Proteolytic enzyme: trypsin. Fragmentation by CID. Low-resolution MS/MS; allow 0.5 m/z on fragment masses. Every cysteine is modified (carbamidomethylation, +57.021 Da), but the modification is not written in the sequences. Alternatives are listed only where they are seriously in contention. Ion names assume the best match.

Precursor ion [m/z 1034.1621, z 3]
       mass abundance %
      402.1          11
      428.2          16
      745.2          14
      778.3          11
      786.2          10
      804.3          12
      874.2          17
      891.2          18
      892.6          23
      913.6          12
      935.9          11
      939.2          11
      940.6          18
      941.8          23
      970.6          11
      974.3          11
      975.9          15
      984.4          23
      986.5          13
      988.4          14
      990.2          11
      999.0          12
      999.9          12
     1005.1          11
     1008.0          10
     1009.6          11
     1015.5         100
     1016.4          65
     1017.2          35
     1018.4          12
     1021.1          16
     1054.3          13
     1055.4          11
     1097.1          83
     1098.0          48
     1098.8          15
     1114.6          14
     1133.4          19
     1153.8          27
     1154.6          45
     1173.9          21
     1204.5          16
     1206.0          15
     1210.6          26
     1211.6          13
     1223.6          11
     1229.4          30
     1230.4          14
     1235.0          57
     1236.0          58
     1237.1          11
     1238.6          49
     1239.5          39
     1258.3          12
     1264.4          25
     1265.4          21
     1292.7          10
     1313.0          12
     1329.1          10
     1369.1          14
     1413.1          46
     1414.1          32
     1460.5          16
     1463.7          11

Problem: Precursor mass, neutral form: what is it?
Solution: 3099.464 Da; that is (m/z − 1.00728) times 3.

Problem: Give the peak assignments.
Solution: 402.1 (y3 +QVR); 745.2 (y6 +DID); 874.2 (y7 +E); 1133.4 (y9 +VC); 1204.5 (y10 +A); 1015.5 (y17 2+); 1097.1 (y18 2+ +Y); 1153.8 (y19 2+ +L); 1238.6 (y21 2+ +GL); 1369.1 (y23 2+ +NF); 1413.1 (y24 2+ +S); 892.6 (b15 2+); 984.4 (b17 2+ +LA); 1236.0 (b21 2+); 1292.7 (b22 2+ +I); 1463.7 (b25 2+ +DQV)

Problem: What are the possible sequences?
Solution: LYSNFGLLYPYGHEELAVCEDIDQVR (secure)

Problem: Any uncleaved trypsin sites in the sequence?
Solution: No, none.

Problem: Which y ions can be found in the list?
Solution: y3, y6, y7, y9, y10, y17, y18, y19, y21, y23 and y24.